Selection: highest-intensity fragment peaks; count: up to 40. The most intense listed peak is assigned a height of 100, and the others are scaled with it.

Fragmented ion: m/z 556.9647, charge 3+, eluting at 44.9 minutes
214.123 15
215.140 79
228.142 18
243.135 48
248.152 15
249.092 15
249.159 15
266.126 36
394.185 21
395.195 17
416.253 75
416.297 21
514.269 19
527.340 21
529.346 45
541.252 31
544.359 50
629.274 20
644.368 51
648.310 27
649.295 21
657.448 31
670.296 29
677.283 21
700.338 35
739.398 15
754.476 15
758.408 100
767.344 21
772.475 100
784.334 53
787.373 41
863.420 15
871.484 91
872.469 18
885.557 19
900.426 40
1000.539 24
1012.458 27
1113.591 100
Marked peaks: 416.297 y3 +LRK; 544.359 y4 +Q; 657.448 y5 +L; 772.475 y6 +D; 885.557 y7 +L; 266.126 b2 +HQ; 394.185 b3 +Q; 541.252 b4 +F; 670.296 b5 +E; 784.334 b6 +N; 1012.458 b8 +LD; 527.340 y4-NH3; 754.476 y6-H2O
Proposed sequence: HQQFENLDLQLRK
Reliability: 0.99
PTMs: none
Chemical formula: C73H117N23O22
Calculated monoisotopic mass: 1667.8744 Da
Explained intensity: 31%
Residues the ladder does not order: H1-Q2, L11-K13

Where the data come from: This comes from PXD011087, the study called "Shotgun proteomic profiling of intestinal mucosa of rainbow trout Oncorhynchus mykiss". Sample: Oncorhynchus mykiss. Posterior intestinal mucosa scraped, pooled from 3 fish, lysed in urea/thiourea/CHAPS buffer, FASP digestion with trypsin/Lys-C, iRT peptides spiked; microflow C18 LC on TripleTOF 5600+, information-dependent acquisition (Top-40) for library, SWATH for quantification. Proteolysis was carried out with trypsin. Spectra were acquired on TripleTOF 5600.